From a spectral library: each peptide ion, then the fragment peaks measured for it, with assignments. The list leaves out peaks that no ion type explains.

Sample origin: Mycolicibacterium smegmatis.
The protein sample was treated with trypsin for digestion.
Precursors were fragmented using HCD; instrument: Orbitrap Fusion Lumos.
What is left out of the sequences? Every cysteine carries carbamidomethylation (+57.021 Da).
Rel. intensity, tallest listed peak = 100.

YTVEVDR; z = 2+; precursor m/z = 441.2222
136.075 | 100 = immonium Y
173.127 | 10 = TV-CO internal
175.118 | 35 = y(1)
201.122 | 8 = TV internal
237.122 | 49 = a(2)
247.106 | 18 = b(2)-H2O
265.117 | 15 = b(2)
309.165 | 3 = y(5)^2+
372.185 | 4 = y(3)-NH3
389.212 | 21 = y(3)
518.254 | 40 = y(4)
617.322 | 75 = y(5)
700.356 | 4 = y(6)-H2O
718.369 | 36 = y(6)
ID confidence: high, 99%